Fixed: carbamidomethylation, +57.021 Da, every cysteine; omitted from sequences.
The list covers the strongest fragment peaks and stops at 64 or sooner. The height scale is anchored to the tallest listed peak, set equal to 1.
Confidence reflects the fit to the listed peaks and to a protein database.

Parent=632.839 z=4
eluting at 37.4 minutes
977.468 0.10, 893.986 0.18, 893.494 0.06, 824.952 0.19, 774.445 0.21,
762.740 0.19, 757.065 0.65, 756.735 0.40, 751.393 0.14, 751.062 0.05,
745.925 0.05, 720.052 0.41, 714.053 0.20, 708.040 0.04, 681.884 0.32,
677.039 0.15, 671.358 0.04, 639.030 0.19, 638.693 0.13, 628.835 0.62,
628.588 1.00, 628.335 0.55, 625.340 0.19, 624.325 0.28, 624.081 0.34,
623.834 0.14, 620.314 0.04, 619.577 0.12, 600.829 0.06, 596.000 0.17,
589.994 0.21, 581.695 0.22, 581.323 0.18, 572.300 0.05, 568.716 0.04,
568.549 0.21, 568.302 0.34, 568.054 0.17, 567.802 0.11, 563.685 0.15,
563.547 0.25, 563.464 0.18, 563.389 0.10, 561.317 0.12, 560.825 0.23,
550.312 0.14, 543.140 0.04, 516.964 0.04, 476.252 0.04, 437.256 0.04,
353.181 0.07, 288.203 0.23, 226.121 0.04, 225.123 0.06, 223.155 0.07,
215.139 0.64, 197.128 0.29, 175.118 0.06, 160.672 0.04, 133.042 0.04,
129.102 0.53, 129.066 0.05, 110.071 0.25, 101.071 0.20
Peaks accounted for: 175.12 y1 +R, 560.83 y10^2, 625.34 y11^2 +E, 681.88 y12^2 +L, 745.93 y13^2 +K, 774.45 y14^2 +G, 550.31 y15^3 +T, 893.49 y16^2 +H, 596.00 y16^3, 638.69 y17^3 +K, 677.04 y18^3 +D, 720.05 y19^3 +E, 762.74 y20^3 +Q, 624.33 y6-H2O, 225.12 b2-H2O, 353.18 b3-H2O, 215.14 a2, 628.34 p-H2O^4, 628.59 p-NH3^4, 101.07 imm Q, 110.07 imm H, 628.84 p-NH3^4 isotope, 639.03 y17^3 isotope
Possible sequences: {"EIQEDKHTGKLEKPRPSVSHGR": "99%"}
Modified residues: none | Molecular formula: C107H178N36O35 | Calculated monoisotopic mass: 2527.3255 Da | Cleavages seen: 12 of 21 | Species: Homo sapiens | Measured neutral mass: 2527.327 Da | Residues the ladder does not order: E1-I2, K13-G21

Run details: This sample is of Homo sapiens origin. Sample details: material: ejaculated spermatozoa. Protein cleavage by trypsin. For these spectra the fragmentation method was HCD.